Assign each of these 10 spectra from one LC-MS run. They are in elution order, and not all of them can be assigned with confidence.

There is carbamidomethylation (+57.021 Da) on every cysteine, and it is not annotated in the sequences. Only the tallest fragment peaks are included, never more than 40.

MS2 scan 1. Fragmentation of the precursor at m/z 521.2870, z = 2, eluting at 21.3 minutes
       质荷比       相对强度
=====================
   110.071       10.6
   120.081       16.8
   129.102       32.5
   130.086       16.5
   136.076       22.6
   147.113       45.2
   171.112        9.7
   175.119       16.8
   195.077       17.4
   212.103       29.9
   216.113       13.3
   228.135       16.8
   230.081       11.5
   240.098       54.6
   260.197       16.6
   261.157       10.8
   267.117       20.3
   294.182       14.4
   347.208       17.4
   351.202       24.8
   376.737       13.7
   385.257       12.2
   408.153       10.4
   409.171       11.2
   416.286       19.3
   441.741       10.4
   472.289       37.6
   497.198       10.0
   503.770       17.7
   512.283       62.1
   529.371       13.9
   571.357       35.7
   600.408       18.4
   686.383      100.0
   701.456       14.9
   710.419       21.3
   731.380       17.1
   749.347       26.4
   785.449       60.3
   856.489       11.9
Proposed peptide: not identified

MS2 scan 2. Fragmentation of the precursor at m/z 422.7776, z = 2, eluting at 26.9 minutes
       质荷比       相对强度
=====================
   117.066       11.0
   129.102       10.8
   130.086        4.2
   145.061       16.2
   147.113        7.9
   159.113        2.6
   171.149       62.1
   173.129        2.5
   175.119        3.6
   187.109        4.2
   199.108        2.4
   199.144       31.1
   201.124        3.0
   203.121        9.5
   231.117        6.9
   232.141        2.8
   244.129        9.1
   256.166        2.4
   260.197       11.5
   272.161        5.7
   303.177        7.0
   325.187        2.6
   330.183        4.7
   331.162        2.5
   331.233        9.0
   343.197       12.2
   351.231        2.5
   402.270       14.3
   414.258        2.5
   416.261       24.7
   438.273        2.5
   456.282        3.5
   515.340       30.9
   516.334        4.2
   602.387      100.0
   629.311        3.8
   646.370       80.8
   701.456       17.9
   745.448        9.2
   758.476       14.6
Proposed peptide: VVTALTLK
Probability: 35%
Next best: none
Identified fragments:
171.149 → a2
199.144 → b2
260.197 → y2
129.102 → y1-H2O
147.113 → y1
272.161 → internal VTA
130.086 → y1-NH3
414.258 → parent-NH3^2
Another precursor seems to contribute: SGVSLAALK, charge 2, m/z 423.26; its peaks: b2 145.061, b3 244.129, b4 331.162, y3 331.233, y4 402.270, y6 602.387, y7 701.456, y8 758.476

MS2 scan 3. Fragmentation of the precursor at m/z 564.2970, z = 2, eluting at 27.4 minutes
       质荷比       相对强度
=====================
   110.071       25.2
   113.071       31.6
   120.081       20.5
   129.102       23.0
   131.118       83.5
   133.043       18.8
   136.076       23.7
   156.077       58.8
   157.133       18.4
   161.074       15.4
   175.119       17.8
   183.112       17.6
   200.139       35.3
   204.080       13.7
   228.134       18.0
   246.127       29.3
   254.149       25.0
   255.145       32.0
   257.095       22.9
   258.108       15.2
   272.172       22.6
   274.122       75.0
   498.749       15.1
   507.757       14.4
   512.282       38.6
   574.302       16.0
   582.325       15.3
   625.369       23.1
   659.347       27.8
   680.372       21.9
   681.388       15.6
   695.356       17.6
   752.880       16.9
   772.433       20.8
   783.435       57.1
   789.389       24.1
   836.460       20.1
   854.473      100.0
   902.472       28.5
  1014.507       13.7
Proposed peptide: no peptide assigned

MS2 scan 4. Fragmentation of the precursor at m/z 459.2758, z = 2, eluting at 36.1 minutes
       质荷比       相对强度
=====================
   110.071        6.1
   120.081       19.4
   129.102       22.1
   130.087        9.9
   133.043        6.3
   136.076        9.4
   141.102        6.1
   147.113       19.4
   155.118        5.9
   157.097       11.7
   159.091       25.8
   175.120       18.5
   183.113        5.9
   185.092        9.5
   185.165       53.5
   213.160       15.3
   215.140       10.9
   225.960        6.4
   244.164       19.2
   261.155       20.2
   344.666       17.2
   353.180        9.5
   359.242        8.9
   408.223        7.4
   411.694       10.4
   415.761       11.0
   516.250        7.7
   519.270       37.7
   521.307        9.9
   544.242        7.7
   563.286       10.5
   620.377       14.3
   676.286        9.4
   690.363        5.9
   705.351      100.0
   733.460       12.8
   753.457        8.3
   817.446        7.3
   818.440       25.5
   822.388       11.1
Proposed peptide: SPLVFINK
Probability: 98%
Next best: none
Identified fragments:
129.102 → y1-H2O
261.155 → y2
120.081 → F immonium
147.113 → y1
620.377 → y5
733.460 → y6
157.097 → a2
415.761 → y7^2
130.087 → y1-NH3
521.307 → y4
185.092 → b2

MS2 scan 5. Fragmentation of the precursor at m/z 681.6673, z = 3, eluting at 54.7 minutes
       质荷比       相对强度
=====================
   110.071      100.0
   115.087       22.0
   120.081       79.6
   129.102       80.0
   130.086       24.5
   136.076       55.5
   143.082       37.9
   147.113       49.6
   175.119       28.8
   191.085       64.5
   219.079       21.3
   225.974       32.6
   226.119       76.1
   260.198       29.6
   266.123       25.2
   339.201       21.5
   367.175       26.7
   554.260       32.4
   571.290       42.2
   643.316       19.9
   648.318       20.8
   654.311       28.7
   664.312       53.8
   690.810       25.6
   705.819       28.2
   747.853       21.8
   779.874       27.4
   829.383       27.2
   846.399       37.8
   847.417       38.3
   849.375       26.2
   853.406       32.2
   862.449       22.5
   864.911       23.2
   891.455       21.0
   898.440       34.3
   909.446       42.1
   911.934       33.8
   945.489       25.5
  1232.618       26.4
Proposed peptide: no confident match

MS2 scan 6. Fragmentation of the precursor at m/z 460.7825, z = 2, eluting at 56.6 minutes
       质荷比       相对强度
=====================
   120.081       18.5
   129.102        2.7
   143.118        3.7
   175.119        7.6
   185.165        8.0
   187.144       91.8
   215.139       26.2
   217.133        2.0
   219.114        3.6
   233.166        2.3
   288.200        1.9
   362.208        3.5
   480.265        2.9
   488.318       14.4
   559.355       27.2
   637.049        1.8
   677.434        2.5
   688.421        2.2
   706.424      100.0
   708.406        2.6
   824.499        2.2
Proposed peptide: TLFASLLR
Probability: 90%
Next best: none
Identified fragments:
706.424 → y6
187.144 → a2
559.355 → y5
215.139 → b2
120.081 → F immonium
488.318 → y4
175.119 → y1
219.114 → internal FA
362.208 → b3
688.421 → y6-H2O
288.200 → y2

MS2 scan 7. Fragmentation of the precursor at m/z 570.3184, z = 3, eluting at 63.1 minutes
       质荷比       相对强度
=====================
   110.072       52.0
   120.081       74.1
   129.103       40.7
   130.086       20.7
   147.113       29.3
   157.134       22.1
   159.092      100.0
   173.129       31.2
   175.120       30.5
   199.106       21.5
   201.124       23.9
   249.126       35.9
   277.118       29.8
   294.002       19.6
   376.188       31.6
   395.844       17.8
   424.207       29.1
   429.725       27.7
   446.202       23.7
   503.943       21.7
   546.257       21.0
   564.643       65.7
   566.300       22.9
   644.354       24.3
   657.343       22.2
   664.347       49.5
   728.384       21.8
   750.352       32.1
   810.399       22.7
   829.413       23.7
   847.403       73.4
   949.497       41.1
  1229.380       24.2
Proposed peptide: unknown

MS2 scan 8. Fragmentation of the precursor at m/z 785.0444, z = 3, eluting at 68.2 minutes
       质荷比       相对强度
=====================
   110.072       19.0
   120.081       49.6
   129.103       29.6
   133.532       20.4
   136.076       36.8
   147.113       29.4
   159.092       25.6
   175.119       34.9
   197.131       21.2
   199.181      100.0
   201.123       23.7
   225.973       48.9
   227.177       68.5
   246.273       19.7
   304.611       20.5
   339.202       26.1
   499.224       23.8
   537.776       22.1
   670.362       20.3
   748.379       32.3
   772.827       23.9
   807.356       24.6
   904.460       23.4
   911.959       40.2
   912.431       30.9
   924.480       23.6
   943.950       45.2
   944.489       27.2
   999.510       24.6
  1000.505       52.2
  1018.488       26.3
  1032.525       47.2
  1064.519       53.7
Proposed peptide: no reliable match

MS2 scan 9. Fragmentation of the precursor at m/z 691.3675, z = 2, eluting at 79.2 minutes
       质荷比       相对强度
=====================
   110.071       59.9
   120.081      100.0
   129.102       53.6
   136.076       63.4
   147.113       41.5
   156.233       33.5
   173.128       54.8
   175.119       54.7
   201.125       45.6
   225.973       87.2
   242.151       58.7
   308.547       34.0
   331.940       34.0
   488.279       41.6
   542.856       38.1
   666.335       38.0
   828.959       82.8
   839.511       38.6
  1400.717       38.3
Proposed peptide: no confident match

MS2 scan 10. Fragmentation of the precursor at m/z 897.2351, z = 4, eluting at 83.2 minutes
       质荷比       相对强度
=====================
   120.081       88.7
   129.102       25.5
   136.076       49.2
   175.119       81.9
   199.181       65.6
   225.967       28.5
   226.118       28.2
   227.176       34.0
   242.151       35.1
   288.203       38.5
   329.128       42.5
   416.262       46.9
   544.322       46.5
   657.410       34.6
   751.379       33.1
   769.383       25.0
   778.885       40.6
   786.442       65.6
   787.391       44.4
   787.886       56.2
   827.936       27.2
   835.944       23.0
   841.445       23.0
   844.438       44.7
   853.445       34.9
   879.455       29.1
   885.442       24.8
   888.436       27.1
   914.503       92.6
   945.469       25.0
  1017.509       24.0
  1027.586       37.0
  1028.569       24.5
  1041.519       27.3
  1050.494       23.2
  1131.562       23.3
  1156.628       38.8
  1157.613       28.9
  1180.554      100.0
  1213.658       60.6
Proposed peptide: LLPGLTTLDLHDNQLSSLPCALGELQELQQLR
Probability: 90%
Next best: none
Identified fragments:
914.503 → y7
175.119 → y1
786.442 → y6
199.181 → a2
1213.658 → y10
416.262 → y3
544.322 → y4
329.128 → internal PCA
1156.628 → y9
288.203 → y2
1027.586 → y8
242.151 → internal QL
657.410 → y5
227.176 → b2
827.936 → y14^2

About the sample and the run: Species of origin: Scophthalmus maximus. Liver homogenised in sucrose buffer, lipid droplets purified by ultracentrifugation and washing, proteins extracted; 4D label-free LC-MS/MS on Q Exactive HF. Conditions of this sample: material: liver lipid droplets; time: 48 hours post-injection; treatment: PBS injection (control). The proteins underwent trypsin digestion. Instrument = Q Exactive HF; fragmentation = HCD.